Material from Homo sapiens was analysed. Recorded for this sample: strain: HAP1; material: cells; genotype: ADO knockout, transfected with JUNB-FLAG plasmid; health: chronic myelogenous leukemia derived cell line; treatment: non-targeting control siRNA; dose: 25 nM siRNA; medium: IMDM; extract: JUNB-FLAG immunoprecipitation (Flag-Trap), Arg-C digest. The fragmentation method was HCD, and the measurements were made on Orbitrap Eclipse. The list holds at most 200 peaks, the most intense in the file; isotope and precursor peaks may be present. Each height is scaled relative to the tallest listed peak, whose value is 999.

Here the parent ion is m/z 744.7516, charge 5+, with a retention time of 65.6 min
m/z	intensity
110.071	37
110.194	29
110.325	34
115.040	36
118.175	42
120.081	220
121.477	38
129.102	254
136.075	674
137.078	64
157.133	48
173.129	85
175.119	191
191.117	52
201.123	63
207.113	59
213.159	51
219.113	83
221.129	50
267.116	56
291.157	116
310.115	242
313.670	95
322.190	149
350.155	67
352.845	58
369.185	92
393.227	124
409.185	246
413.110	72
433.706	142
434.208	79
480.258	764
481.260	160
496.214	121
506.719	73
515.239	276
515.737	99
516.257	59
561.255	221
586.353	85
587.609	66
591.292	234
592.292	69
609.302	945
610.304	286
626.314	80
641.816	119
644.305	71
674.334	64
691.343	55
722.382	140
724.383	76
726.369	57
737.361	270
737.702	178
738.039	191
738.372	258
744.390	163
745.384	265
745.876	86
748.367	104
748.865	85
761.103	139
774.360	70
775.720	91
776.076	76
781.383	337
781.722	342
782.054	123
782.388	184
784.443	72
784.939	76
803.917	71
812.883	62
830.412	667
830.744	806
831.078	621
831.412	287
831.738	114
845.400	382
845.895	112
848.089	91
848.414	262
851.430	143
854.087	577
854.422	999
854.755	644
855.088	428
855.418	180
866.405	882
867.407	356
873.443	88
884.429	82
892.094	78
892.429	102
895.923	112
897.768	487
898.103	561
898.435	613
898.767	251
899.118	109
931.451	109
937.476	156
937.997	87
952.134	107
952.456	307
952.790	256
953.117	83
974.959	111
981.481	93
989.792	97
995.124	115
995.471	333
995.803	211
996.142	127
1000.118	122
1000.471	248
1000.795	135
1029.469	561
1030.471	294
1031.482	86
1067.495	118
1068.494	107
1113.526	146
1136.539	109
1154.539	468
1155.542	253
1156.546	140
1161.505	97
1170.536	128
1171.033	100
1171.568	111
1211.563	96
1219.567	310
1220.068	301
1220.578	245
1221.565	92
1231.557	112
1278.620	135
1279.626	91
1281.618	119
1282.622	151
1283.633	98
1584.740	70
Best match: DGHVSLQEYMAFMISRETENVKSSEEIESAFR
Estimated probability: 99%
Next best: none found
Modified residues: none; Elemental formula: C159H247N43O56S2; Precursor error: -0.7 ppm
Labelled peaks: [(110.071, "immonium H"), (120.081, "immonium F"), (136.075, "immonium Y"), (137.078, "immonium Y isotope"), (173.129, "internal SL-28"), (175.119, "y1"), (191.117, "internal AF-28"), (201.123, "internal SL"), (219.113, "internal AF"), (310.115, "b3"), (322.190, "y2"), (350.155, "internal MAF"), (369.185, "b7^2+"), (393.227, "y3"), (409.185, "b4"), (433.706, "b8^2+"), (434.208, "b8^2+ isotope"), (480.258, "y4"), (481.260, "y4 isotope"), (496.214, "b5"), (506.719, "b9-17^2+"), (515.239, "b9^2+"), (515.737, "b9^2+ isotope"), (591.292, "b6-18"), (592.292, "b6-18 isotope"), (609.302, "b6"), (610.304, "b6 isotope"), (641.816, "y11^2+"), (691.343, "y12^2+"), (722.382, "y6"), (737.361, "b7"), (748.367, "y13^2+"), (748.865, "y13^2+ isotope"), (781.383, "y20^3+"), (781.722, "y20^3+ isotope"), (782.054, "y20^3+ 2nd isotope"), (782.388, "y20^3+ 3rd isotope"), (830.412, "y21^3+"), (830.744, "y21^3+ isotope"), (831.078, "y21^3+ 2nd isotope"), (831.412, "y21^3+ 3rd isotope"), (851.430, "y7"), (854.087, "y22^3+"), (854.422, "y15-18^2+"), (866.405, "b8"), (867.407, "b8 isotope"), (897.768, "y23^3+"), (898.103, "y23^3+ isotope"), (898.435, "y23^3+ 2nd isotope"), (898.767, "y23^3+ 3rd isotope"), (952.134, "y24^3+"), (995.124, "y25^3+"), (1000.118, "b26^3+"), (1029.469, "b9"), (1030.471, "b9 isotope"), (1031.482, "b9 2nd isotope"), (1067.495, "y9"), (1068.494, "y9 isotope"), (1136.539, "y10-18"), (1154.539, "y10"), (1155.542, "y10 isotope"), (1156.546, "y10 2nd isotope"), (1161.505, "b20-17^2+"), (1171.568, "y20^2+"), (1219.567, "b21^2+"), (1220.068, "b21^2+ isotope"), (1220.578, "b21^2+ 2nd isotope"), (1231.557, "b11"), (1282.622, "y11"), (1283.633, "y11 isotope")]